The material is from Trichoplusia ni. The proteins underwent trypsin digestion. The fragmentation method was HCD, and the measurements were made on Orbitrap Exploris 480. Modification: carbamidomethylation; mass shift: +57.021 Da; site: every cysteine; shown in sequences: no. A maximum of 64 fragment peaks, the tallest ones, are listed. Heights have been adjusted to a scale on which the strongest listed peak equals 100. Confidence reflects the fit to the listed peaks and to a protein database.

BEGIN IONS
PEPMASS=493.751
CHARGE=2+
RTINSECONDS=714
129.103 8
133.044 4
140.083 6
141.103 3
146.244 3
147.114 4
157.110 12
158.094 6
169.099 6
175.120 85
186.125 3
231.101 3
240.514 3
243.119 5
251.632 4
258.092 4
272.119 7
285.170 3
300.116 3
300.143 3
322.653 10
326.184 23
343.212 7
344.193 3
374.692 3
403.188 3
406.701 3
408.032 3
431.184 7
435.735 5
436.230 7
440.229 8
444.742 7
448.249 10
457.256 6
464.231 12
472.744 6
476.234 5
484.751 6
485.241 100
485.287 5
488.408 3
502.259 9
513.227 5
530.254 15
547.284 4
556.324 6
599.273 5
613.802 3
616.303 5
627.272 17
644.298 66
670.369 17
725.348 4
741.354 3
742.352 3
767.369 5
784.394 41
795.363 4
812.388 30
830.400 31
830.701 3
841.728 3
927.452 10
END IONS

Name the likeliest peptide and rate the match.
RCNVNPAR, probability 0.99

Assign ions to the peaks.
133.044 imm(C(cam)), 141.103 int PA-CO, 157.110 y(1)-H2O, 158.094 y(1)-NH3, 169.099 int PA, 175.120 y(1), 300.116 b(2)-NH3, 322.653 b(5)^2, 326.184 y(3)-NH3, 343.212 y(3), 403.188 a(3), 406.701 b(7)^2, 431.184 b(3), 440.229 y(4)-NH3, 457.256 y(4), 484.751 precursor-H2O^2, 485.241 precursor-NH3^2, 502.259 a(4), 513.227 b(4)-NH3, 530.254 b(4), 556.324 y(5), 616.303 a(5), 627.272 b(5)-NH3, 644.298 b(5), 670.369 y(6), 741.354 b(6), 784.394 a(7), 795.363 b(7)-NH3, 812.388 b(7), 830.400 y(7)

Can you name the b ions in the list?
b3, b4, b5, b6 and b7.

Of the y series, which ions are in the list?
y1, y3, y4, y5, y6 and y7.